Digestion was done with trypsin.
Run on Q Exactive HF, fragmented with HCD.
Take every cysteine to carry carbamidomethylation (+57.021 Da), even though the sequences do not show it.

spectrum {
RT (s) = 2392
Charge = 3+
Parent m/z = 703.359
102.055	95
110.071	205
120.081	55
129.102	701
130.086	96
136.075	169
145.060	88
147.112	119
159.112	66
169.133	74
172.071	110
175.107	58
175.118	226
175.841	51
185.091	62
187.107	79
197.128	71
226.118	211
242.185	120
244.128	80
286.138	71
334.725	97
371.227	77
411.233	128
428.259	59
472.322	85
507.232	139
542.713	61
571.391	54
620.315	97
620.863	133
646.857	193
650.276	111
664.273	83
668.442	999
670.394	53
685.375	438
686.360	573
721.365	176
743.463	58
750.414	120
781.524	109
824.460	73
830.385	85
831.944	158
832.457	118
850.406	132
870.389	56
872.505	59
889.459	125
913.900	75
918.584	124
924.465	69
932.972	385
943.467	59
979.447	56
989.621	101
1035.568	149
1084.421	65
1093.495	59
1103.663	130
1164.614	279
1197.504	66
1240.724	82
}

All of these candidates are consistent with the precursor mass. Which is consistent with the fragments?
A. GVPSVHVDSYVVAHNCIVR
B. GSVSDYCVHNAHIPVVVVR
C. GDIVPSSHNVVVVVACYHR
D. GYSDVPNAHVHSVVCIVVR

GSVSDYCVHNAHIPVVVVR (B).

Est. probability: 0.99
Peaks accounted for: 110.07 (H immonium); 136.08 (Y immonium); 145.06 (b2); 159.11 (int. SV-CO); 169.13 (int. PV-CO); 175.12 (y1); 187.11 (int. SV); 197.13 (int. PV); 226.12 (b3-H2O); 244.13 (b3); 334.73 (y6 2+); 472.32 (y4); 571.39 (y5); 620.86 (y11 2+); 664.27 (b12 2+); 668.44 (y6); 670.39 (y12 2+); 750.41 (y13 2+); 781.52 (y7); 831.94 (y14 2+); 889.46 (y15 2+); 918.58 (y8); 924.47 (y16-NH3 2+); 932.97 (y16 2+); 989.62 (y9); 1103.66 (y10); 1240.72 (y11)